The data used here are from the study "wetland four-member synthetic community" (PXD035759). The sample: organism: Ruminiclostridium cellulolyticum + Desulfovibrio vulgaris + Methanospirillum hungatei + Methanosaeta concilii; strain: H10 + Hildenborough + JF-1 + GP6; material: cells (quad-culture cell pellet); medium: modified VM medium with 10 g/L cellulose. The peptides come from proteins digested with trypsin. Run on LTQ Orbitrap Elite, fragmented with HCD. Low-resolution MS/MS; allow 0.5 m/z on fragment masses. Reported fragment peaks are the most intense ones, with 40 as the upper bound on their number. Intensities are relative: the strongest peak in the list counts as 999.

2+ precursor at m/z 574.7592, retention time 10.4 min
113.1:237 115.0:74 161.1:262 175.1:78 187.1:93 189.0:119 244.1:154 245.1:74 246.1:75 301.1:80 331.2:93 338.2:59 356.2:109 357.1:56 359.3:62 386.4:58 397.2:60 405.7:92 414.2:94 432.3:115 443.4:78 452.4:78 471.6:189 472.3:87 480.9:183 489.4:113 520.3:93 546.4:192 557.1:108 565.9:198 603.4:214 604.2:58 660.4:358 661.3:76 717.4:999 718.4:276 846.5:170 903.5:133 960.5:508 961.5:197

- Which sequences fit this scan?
  GMGGEGGGGGTGVR
Match confidence: very strong, 99%

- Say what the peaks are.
  - a2, 161.1
- y1, 175.1
- b2, 189.0
- b3, 246.1
- y3, 331.2
- y9++, 359.3
- b5-H2O, 414.2
- b5 or y4, 432.3
- y11-H2O++, 443.4
- y11++, 452.4
- y12++, 480.9
- y5, 489.4
- precursor-H2O++, 565.9
- y7, 603.4
- y7 iso1, 604.2
- y8, 660.4
- y8 iso1, 661.3
- y9, 717.4
- y9 iso1, 718.4
- y10, 846.5
- y11, 903.5
- y12, 960.5
- y12 iso1, 961.5

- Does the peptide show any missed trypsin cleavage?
  No site was missed.

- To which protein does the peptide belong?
  Sporulation protein YtfJ (Ccel_0378, B8I5U6, Ruminiclostridium cellulolyticum), residues 61 to 74.